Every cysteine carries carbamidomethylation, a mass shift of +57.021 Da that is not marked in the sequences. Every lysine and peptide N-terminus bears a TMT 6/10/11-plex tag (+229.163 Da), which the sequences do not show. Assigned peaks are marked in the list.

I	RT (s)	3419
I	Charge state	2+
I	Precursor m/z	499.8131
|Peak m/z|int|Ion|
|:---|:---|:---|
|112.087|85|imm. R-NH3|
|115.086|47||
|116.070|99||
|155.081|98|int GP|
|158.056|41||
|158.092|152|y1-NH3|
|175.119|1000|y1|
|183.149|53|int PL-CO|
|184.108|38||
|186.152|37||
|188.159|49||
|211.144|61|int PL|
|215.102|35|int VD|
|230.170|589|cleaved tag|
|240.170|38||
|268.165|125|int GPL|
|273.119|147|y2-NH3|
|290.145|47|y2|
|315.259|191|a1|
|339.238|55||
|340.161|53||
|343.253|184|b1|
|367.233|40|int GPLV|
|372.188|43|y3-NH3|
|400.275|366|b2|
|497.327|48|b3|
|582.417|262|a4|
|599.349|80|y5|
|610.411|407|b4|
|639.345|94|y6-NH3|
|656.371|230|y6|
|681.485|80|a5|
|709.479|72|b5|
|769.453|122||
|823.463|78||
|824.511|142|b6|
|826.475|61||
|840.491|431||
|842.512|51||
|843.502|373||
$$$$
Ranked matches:
#1 LGPLVDR (confidence 0.99)
PTMs: only the fixed ones | Molecular formula: C42[13C]4H80N11[15N]O12 | Precursor mass error: -0.7 ppm | Bond coverage: 6 of 6 | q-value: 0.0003 | Species: Drosophila melanogaster | Measured neutral mass: 997.612 Da | Order not fixed by the main ion series: none

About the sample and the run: Material from Drosophila melanogaster was analysed. The sample: material: embryos; time: 18-24 h after egg laying; extract: anti-HA immunoprecipitation; mixed conditions: BRWD3-HA IP and Oregon-R control IP, 3 replicates each. Protein cleavage by trypsin. Spectra were recorded on Orbitrap Fusion using HCD fragmentation.